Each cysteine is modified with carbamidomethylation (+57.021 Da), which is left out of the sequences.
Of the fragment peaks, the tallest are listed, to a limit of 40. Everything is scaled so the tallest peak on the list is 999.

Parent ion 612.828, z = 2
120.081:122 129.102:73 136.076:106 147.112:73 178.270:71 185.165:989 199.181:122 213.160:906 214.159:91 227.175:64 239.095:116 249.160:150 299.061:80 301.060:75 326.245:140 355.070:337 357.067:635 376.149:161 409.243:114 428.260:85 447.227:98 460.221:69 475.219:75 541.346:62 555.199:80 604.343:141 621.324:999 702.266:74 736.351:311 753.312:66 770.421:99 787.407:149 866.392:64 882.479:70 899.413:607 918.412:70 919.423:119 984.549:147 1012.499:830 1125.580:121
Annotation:
ion	m/z
y(1)	147.112
y(3)	409.243
y(5)	621.324
y(6)	736.351
y(7)	899.413
y(8)	1012.499
y(9)	1125.580
b(2)	213.160
b(3)	326.245
y(1)-H2O	129.102
a(2)	185.165
LL-CO internal	199.181
LL internal	227.175
YDP internal	376.149
PDYV internal	475.219
imm Y	136.076
Candidate sequences:
#1 VLLYDPDYVK (prob. 0.99)
Elemental formula: C59H89N11O17
Monoisotopic mass: 1223.6438 Da
Share of listed intensity explained: 65%
Bonds covered: 7 of 9
Organism: Mus musculus

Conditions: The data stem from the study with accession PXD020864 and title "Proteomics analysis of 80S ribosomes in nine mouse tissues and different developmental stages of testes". The sample is from Mus musculus. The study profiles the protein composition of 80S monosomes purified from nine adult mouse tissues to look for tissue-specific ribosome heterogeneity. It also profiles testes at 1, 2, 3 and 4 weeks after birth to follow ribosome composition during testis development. Recorded for this sample: material: liver; time: adult; extract: 80S ribosome (monosome) proteins. Proteolysis: trypsin. The measurements used Orbitrap Fusion Lumos as the mass spectrometer and HCD for fragmentation.